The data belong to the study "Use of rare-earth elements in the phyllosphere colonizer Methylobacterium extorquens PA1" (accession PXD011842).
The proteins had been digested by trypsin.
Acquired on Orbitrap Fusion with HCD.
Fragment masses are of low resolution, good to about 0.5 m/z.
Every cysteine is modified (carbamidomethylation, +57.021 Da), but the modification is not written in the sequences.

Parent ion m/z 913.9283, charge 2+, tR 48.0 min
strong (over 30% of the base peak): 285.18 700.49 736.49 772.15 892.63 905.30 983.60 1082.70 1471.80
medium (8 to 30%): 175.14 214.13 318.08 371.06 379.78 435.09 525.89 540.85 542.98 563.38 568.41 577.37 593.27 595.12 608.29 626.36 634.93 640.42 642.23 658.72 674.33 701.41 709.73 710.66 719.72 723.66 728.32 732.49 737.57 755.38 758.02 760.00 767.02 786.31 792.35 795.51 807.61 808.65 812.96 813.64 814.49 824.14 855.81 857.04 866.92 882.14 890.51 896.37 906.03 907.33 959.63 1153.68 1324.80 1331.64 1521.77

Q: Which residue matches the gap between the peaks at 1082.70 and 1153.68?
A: Measured gap 70.98 versus residue mass 71.04: a match to alanine (A).

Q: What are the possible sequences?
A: SDDANGNAVGLLHQEMR
Confidence: 99%

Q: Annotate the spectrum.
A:
- y3, 435.09
- y4, 563.38
- y5, 700.49
- y6, 813.64
- y8, 983.60
- y9, 1082.70
- y10, 1153.68
- y10²⁺, 577.37
- y12, 1324.80
- y14²⁺, 755.38
- y15²⁺, 812.96
- b3, 318.08
- b7, 674.33
- b15, 1521.77
- y6-H2O, 795.51
- b4-H2O, 371.06
- b8-NH3, 728.32
- y1 or a2, 175.14
- precursor-H2O²⁺, 905.30
- y5+i, 701.41
- y6+i, 814.49